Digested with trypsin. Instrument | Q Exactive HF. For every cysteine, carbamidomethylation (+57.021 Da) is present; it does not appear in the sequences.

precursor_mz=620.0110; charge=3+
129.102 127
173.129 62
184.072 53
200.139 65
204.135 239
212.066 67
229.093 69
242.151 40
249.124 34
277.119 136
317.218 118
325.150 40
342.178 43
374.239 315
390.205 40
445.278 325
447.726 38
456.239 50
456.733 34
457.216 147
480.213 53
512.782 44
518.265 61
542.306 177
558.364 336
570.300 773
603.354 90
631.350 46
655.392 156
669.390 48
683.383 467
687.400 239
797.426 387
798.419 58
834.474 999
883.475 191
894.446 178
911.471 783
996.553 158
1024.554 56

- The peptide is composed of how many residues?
  A total of 17 residues.

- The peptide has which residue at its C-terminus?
  Lysine [K].

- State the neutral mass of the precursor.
  Evaluating 3 × (m/z − 1.00728) gives 1857.011 Da.

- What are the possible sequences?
  1. DRANLINNIFELAGLGK: confident

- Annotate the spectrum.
  - y2, 204.135
- y3, 317.218
- y4, 374.239
- y5, 445.278
- y6, 558.364
- y7, 687.400
- y8, 834.474
- b4, 457.216
- b5, 570.300
- b6, 683.383
- b7, 797.426
- b8, 911.471
- b8++, 456.239
- b9, 1024.554
- b9++, 512.782
- y1-H2O, 129.102
- y7-H2O, 669.390
- b8-NH3, 894.446
- b8-NH3++, 447.726
- a5, 542.306
- a6, 655.392
- a8, 883.475
- a9, 996.553
- int(NN), 229.093
- int(LAG), 242.151
- int(FE-CO), 249.124
- int(FE), 277.119
- int(INN), 342.178
- int(IFE), 390.205

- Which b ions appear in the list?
  b4, b5, b6, b7, b8 and b9.